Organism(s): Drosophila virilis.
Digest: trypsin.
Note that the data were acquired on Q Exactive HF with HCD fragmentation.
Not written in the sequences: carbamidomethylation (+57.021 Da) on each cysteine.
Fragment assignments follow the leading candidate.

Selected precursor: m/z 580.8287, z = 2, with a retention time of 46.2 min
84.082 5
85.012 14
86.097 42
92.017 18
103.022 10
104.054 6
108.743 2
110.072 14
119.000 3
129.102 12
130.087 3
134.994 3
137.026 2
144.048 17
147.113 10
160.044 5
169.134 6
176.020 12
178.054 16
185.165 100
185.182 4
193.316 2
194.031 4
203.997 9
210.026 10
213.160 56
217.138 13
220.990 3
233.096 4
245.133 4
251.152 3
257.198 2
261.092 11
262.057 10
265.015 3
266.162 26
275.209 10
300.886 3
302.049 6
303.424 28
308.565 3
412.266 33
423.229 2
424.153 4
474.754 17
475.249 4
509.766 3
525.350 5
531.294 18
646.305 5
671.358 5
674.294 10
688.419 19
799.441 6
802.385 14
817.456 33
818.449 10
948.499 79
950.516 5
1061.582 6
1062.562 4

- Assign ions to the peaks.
  y_1 +K: 147.113
y_2 +K: 275.209
y_3 +H: 412.266
y_4 +I: 525.350
y_5 +Y: 688.419
y_6 +E: 817.456
y_7 +M: 948.499
y_7²⁺: 474.754
y_8 +L: 1061.582
y_8²⁺: 531.294
b_2 +VL: 213.160
y_1-H2O: 129.102
y_1-NH3: 130.087
y_2-H2O: 257.198
y_6-H2O: 799.441
a_2: 185.165
internal LM-CO: 217.138
internal ME-CO: 233.096
internal LM: 245.133
internal IH: 251.152
internal ME: 261.092
internal HK: 266.162
internal MEY: 424.153
immonium K-NH3: 84.082
immonium L/I: 86.097
immonium M: 104.054
immonium H: 110.072

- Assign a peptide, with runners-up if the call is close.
  VLMEYIHKK
ID confidence: 0.99

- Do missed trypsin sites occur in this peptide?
  1 altogether: after K8.